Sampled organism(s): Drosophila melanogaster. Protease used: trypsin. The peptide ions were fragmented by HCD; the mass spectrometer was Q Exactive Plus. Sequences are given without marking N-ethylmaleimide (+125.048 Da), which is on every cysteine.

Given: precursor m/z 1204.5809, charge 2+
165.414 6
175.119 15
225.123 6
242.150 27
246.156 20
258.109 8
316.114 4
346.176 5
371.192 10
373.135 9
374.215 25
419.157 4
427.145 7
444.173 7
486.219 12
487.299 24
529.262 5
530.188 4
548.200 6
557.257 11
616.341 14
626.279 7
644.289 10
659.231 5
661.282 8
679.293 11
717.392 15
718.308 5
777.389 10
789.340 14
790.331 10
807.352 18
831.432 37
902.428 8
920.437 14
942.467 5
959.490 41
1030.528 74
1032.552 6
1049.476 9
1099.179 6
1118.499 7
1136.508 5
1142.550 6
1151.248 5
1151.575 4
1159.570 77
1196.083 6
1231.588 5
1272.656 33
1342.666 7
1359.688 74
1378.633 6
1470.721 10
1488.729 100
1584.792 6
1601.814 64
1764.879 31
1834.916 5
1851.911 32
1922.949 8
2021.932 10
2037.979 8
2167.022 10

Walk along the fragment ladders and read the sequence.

For precursor m/z 1204.5809 and charge 2+: neutral mass 2407.147 Da.

y ladder, starting at 19.018 for water plus a proton, read from the C-terminus:
y1 175.119: +156.101 = R
y2 246.156: +71.037 = A
y3 374.215: +128.059 = Q
y4 487.299: +113.084 = L/I
y5 616.341: +129.042 = E
y6 717.392: +101.051 = T
y7 831.432: +114.040 = N
y8 959.490: +128.058 = Q
y9 1030.528: +71.038 = A
y10 1159.570: +129.042 = E
y11 1272.656: +113.086 = L/I
y12 1359.688: +87.032 = S
y13 1488.729: +129.041 = E
y14 1601.814: +113.085 = L/I
y15 1764.879: +163.065 = Y
y16 1851.911: +87.032 = S
y17 1922.949: +71.038 = A
y18 2037.979: +115.030 = D
y19 2167.022: +129.043 = E
What is left from the last y ion to MH+: 241.13 = a gap that fits L/I + Q (order open)

b ladder as read from the N-terminus, with a proton (1.007) as the base:
b2 242.150: +241.143 = a gap that fits L/I + Q (order open)
b3 371.192: +129.042 = E
b4 486.219: +115.027 = D
b5 557.257: +71.038 = A
b6 644.289: +87.032 = S
b7 807.352: +163.063 = Y
b8 920.437: +113.085 = L/I
b9 1049.476: +129.039 = E
b10 1136.508: +87.032 = S
b12 1378.633: +242.125 = a gap that fits E + L/I, or K + N (order open)

Sequence with mass gaps: [gap 241.143]EDASYLESLEAQNTELQAR. I and L are not distinguished.

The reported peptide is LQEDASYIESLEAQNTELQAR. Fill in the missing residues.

241.143 = LQ (calculated 241.143)
The peptide's calculated mass is 2407.150 Da.

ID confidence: 99%
Peaks accounted for: y13 = 1488.729 | y10 = 1159.570 | y9 = 1030.528 | y12 = 1359.688 | y14 = 1601.814 | y8 = 959.490 | y7 = 831.432 | y11 = 1272.656 | y16 = 1851.911 | y15 = 1764.879 | b2 = 242.150 | y3 = 374.215 | y4 = 487.299 | y2 = 246.156 | b7 = 807.352 | y1 = 175.119 | y6 = 717.392 | y5 = 616.341 | b8 = 920.437 | b7-18 = 789.340 | b4 = 486.219 | b5 = 557.257 | y13-18 = 1470.721 | b3 = 371.192 | b6 = 644.289 | b7-17 = 790.331 | y19 = 2167.022 | internal QED = 373.135 | b9 = 1049.476 | internal QE = 258.109 | b8-18 = 902.428 | y18 = 2037.979 | y17 = 1922.949 | y12-17 = 1342.666 | b10-18 = 1118.499 | b6-18 = 626.279 | internal QEDA = 444.173 | y14-17 = 1584.792 | y10-17 = 1142.550 | b12 = 1378.633 | b2-17 = 225.123 | b11-18 = 1231.588 | b10 = 1136.508 | a5 = 529.262 | y8-17 = 942.467 | internal EDA = 316.114